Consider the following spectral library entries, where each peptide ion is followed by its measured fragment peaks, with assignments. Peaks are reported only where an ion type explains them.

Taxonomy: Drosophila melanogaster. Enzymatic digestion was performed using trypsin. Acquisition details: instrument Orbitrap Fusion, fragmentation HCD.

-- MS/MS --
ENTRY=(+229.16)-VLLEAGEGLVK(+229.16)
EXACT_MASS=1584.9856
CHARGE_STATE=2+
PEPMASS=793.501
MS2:
{230.170, 100} [whole tag]
{258.108, 3} [internal-EAG]
{301.243, 37} [a1]
{329.238, 63} [b1]
{376.275, 48} [y1]
{414.328, 7} [a2]
{442.322, 50} [b2]
{475.344, 22} [y2]
{527.413, 5} [a3]
{555.407, 26} [b3]
{588.428, 6} [y3]
{645.449, 22} [y4]
{656.455, 6} [a4]
{684.448, 37} [b4]
{727.492, 3} [a5]
{755.486, 18} [b5]
{774.492, 8} [y5]
{812.508, 9} [b6]
{831.513, 23} [y6]
{902.549, 21} [y7]
{913.555, 4} [a7]
{941.553, 8} [b7]
{998.570, 20} [b8]
{1013.585, 7} [y8-18]
{1031.592, 22} [y8]
{1083.664, 5} [a9]
{1111.652, 18} [b9]
{1144.675, 13} [y9]
{1210.721, 12} [b10]
{1257.760, 21} [y10]
Chance of being right: 99%

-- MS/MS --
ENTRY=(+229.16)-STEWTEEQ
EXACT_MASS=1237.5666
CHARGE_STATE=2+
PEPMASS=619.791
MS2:
{147.076, 95} [y1]
{159.092, 24} [imm(W)]
{203.103, 6} [internal-TE-28]
{213.087, 16} [internal-TE-18]
{230.169, 30} [whole tag]
{231.097, 14} [internal-TE]
{258.108, 32} [y2-18]
{259.093, 8} [y2-17]
{289.208, 4} [a1]
{316.129, 6} [internal-EW]
{317.202, 12} [b1]
{390.254, 5} [a2]
{418.249, 19} [b2]
{519.297, 29} [a3]
{529.279, 4} [b3-18]
{547.292, 100} [b3]
{705.376, 39} [a4]
{733.371, 50} [b4]
{806.423, 11} [a5]
{816.408, 37} [b5-18]
{834.419, 39} [b5]
{935.466, 15} [a6]
{945.448, 9} [b6-18]
{963.460, 22} [b6]
{1064.510, 6} [a7]
{1092.504, 6} [b7]
Chance of being right: 99%

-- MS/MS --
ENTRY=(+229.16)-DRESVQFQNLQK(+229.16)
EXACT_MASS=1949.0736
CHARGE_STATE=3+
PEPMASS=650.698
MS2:
{120.081, 28} [imm(F)]
{230.170, 100} [whole tag]
{345.197, 19} [b1]
{359.188, 23} [b4(2+)]
{359.250, 14} [y1-17]
{376.277, 41} [y1]
{472.753, 35} [b6(2+)]
{504.335, 19} [y2]
{546.287, 18} [b7(2+)]
{667.337, 36} [b9(2+)]
{731.460, 18} [y4]
Chance of being right: 99%

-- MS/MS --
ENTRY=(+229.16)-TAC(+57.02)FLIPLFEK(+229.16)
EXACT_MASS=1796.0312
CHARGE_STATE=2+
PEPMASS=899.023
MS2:
{120.081, 15} [imm(F)]
{133.042, 5} [imm(C(cam))]
{183.149, 4} [internal-IP-28]
{211.144, 5} [internal-IP]
{230.170, 67} [whole tag]
{232.075, 4} [internal-AC(+57.02)]
{303.222, 7} [a1]
{331.217, 22} [b1]
{358.211, 4} [internal-PLF]
{376.275, 40} [y1]
{379.144, 6} [internal-AC(+57.02)F]
{402.254, 22} [b2]
{421.187, 4} [internal-C(+57.02)FL]
{505.317, 17} [y2]
{534.291, 11} [a3]
{562.284, 33} [b3]
{652.386, 27} [y3]
{681.357, 20} [a4]
{709.353, 58} [b4]
{765.469, 8} [y4]
{794.442, 24} [a5]
{822.437, 81} [b5]
{862.522, 100} [y5]
{907.528, 7} [a6]
{935.522, 39} [b6]
{975.607, 18} [y6]
{1088.692, 8} [y7]
Chance of being right: 99%